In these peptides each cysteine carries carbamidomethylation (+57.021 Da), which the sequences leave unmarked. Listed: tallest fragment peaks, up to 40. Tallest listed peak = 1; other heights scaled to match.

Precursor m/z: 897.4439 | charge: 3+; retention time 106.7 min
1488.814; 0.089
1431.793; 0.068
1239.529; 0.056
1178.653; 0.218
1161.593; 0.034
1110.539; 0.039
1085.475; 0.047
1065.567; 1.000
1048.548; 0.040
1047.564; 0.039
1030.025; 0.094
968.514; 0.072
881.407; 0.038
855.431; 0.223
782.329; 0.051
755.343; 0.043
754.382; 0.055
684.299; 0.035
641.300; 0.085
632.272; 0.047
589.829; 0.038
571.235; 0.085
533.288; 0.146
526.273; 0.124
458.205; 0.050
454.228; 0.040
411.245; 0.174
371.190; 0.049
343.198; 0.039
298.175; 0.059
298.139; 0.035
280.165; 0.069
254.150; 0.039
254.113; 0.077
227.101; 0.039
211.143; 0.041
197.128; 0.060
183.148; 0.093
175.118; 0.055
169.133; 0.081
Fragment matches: y_1 +R = 175.118, y_3 +HV = 411.245, y_4 +D = 526.273, y_5 +D = 641.300, y_6 +I = 754.382, y_7 +T = 855.431, y_8 +I = 968.514, y_9 +P = 1065.567, y_9++ = 533.288, y_10 +L = 1178.653, y_10++ = 589.829, y_13 +PGV = 1431.793, y_14 +G = 1488.814, y_20++ = 1030.025, b_4 = 371.190, b_6 +TC = 632.272, y_9-H2O = 1047.564, y_9-NH3 = 1048.548, b_3-H2O = 254.113, b_5-H2O = 454.228, a_4 = 343.198, int PV-CO = 169.133, int LP-CO = 183.148, int PV = 197.128, int LP = 211.143, int PE = 227.101, int PGV = 254.150, int PVT-H2O = 280.165, int PEA = 298.139, int PVT = 298.175, int PVTC = 458.205, int PEASAD = 571.235, int PVTCPE = 684.299
Proposed sequence: SSPVTCPEASADGPGVLPITIDDHVR
Estimated probability: 99%
Alternatives: none
Molecular formula: C114H184N32O41S
Monoisotopic mass: 2689.3017 Da
Precursor error: +3.0 ppm
Bonds covered: 13 of 25
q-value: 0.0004
Order not shown by the fragments: S1-V4, T5-C6, P7-D12, P14-V16, H24-V25

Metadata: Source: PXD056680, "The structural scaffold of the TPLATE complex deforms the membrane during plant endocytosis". Taxon: Arabidopsis thaliana. The peptides come from proteins digested with trypsin.